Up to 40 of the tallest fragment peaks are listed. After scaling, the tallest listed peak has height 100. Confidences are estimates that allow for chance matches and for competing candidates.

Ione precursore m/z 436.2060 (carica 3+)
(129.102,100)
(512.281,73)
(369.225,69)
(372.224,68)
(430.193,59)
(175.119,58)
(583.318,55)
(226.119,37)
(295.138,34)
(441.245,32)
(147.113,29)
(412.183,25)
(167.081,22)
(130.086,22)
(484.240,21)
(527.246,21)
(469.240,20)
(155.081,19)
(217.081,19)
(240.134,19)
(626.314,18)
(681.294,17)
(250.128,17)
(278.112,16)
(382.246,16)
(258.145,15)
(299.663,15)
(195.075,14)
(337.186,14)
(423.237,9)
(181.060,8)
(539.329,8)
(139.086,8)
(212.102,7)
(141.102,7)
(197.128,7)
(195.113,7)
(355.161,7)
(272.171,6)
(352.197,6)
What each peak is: 129.102 = y1-H2O, 512.281 = y5-H3PO4, 372.224 = y3, 430.193 = b4, 583.318 = y6-H3PO4, 226.119 = internal PQ, 441.245 = y4-H3PO4, 147.113 = y1, 412.183 = b4-H2O, 130.086 = y1-NH3, 527.246 = b5, 155.081 = internal GP, 217.081 = a2, 626.314 = b6, 681.294 = y6, 382.246 = internal KGPV, 258.145 = y2-NH3, 197.128 = internal PV, 355.161 = b3-H2O
Plausible peptides: {"DEKGPVAAS(ph)PQK": "very strong"}
Mods: phosphorylation on S9
Mass error: -0.3 ppm
Matched intensity: 62%
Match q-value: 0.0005
Measured neutral mass: 1305.596 Da

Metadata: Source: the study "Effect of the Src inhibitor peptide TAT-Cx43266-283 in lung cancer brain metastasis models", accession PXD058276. The analysed material came from Mus musculus. Conditions of this sample: extract: phosphopeptides (titanium dioxide enrichment). For digestion, trypsin was used. Measured on Q Exactive.